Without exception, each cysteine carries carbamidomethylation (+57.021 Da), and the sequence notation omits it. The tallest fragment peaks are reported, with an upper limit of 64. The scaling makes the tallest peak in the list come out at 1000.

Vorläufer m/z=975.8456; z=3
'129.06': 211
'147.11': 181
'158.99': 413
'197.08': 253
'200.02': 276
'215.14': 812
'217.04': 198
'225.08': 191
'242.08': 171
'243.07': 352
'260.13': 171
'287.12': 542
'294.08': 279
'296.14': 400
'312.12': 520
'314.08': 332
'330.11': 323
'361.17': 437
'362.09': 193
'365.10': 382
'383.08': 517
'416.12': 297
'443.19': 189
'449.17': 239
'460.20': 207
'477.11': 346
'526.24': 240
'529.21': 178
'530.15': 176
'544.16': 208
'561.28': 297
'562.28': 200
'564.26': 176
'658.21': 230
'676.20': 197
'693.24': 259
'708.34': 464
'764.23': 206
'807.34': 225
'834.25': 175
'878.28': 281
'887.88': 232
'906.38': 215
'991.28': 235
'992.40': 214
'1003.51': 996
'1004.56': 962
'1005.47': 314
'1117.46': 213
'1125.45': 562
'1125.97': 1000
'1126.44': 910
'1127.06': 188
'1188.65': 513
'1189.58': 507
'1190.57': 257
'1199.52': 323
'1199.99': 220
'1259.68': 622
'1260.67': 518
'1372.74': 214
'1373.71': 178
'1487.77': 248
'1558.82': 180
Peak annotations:
147.11 y1 +K
260.13 y2 +L
361.17 y3 +T
460.20 y4 +V
561.28 y5 +T
708.34 y6 +F
807.34 y7 +V
906.38 y8 +V
1003.51 y9 +P
1188.65 y11 +GK
1259.68 y12 +A
1372.74 y13 +L
887.88 y17++
1125.97 y21++
1199.52 y22++ +F
243.07 b2 +EI
330.11 b3 +S
529.21 b5 +AQ
676.20 b6 +F
834.25 b15++
129.06 y1-H2O
242.08 y2-H2O
443.19 y4-NH3
225.08 b2-H2O
312.12 b3-H2O
383.08 b4-H2O
658.21 b6-H2O
215.14 a2
1260.67 y12 M+1
1373.71 y13 M+1
Sequence: EISAQFPSEYSEANLAGKPVVFTVTLK
Probability: 0.99
Chemical formula: C134H209N31O42
Precursor mass error: -0.7 ppm
Bond coverage: 17 of 26
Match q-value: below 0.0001
Protein match: Trigger factor (tig, Q118P4)
Position in protein: 227-253
Species: Trichodesmium erythraeum
Residues the ladder does not order: E1-I2, A4-Q5, P7-Y10, S11-N14, G17-K18

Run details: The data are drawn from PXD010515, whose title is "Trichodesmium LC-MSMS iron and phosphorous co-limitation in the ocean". The sample was sourced from Trichodesmium erythraeum IMS101. Conditions of this sample: strain: IMS101. Proteins were cut into peptides with trypsin. MS instrument: Orbitrap Fusion. Fragment masses are of low resolution, good to about 0.5 m/z.